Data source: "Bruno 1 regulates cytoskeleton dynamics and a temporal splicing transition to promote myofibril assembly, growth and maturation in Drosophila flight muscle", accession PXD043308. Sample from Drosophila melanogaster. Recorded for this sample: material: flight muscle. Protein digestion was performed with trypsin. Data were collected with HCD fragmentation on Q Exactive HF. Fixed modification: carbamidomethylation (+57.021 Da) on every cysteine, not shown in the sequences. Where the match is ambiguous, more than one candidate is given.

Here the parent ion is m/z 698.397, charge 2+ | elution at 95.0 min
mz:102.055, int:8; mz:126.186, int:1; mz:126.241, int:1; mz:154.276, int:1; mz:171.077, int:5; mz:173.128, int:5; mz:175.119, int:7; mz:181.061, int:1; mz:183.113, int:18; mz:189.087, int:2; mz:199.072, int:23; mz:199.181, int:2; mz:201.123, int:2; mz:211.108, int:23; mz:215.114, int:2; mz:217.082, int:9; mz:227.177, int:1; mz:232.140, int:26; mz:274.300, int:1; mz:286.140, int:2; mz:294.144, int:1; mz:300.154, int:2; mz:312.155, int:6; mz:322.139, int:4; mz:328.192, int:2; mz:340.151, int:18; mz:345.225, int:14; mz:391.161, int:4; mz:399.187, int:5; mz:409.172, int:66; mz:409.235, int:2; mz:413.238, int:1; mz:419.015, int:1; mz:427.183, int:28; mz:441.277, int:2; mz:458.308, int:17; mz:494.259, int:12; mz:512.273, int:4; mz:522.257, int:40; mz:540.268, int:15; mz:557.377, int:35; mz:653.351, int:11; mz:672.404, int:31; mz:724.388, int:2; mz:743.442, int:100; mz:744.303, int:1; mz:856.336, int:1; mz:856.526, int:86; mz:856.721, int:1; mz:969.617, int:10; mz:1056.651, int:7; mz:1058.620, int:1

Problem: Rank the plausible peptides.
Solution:
  [Gln->pyro-Glu]-QVESLIADVLLGR, 99%

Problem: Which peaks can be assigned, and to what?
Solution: 175.119 y1; 232.140 y2; 345.225 y3; 458.308 y4; 557.377 y5; 672.404 y6; 743.442 y7; 856.526 y8; 969.617 y9; 1056.651 y10; 211.108 b2; 340.151 b3; 427.183 b4; 540.268 b5; 653.351 b6; 724.388 b7; 215.114 y2-17; 441.277 y4-17; 322.139 b3-18; 409.172 b4-18; 522.257 b5-18; 183.113 a2; 312.155 a3; 399.187 a4; 512.273 a5; 173.128 int. SL-28; 189.087 int. ES-28; 199.072 int. ES-18; 199.181 int. LI-28; 201.123 int. SL; 217.082 int. ES; 227.177 int. LI; 286.140 int. ADV; 300.154 int. IAD; 413.238 int. LIAD; 102.055 E immonium

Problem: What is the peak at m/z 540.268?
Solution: The signal at m/z 540.268 corresponds to b5, namely the first 5 residues (QVESL), charge 1+.

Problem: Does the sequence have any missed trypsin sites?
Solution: No missed cleavages.